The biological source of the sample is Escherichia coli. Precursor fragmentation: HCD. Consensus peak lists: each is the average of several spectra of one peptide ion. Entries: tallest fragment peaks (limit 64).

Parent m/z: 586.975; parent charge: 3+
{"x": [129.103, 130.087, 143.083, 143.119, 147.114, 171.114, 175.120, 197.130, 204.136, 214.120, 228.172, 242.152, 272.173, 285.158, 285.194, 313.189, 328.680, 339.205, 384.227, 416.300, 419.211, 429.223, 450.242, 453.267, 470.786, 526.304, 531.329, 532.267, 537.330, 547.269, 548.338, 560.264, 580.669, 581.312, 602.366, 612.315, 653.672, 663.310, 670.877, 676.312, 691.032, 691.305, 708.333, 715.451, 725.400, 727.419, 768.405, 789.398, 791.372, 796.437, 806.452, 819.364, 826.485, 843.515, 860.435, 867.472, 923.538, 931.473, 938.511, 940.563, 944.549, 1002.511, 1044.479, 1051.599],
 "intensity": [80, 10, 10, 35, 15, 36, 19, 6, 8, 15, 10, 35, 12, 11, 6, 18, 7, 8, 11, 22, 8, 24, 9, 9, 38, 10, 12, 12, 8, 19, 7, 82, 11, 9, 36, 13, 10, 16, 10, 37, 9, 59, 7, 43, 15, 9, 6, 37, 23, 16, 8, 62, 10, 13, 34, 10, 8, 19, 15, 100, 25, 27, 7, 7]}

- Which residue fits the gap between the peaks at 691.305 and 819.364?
  A residue mass of 128.059, that of glutamine (Q), matches the observed gap of 128.059.

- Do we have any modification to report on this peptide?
  No, nothing to report.

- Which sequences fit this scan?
  RTGNMMQPQLADKIR (0.99)

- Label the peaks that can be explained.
  175.120 [y(1)], 242.152 [QL internal], 313.189 [QLA internal], 339.205 [PQL internal], 416.300 [y(3)], 429.223 [b(4)], 470.786 [y(8)^2+], 526.304 [y(9)-NH3^2+], 531.329 [y(4)], 532.267 [a(5)], 560.264 [b(5)], 602.366 [y(5)], 663.310 [b(12)-H2O^2+], 691.305 [b(6)], 715.451 [y(6)], 791.372 [a(7)], 819.364 [b(7)], 826.485 [y(7)-NH3], 843.515 [y(7)], 923.538 [y(8)-NH3], 940.563 [y(8)], 1044.479 [b(9)], 1051.599 [y(9)-NH3]

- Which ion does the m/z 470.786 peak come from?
  The identity of the m/z 470.786 peak is y(8)^2+: the last 8 residues (PQLADKIR), charge 2+.

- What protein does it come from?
  Valine--tRNA ligase (valS, P07118), residues 581 to 595.

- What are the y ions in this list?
  y1, y3, y4, y5, y6, y7 and y8.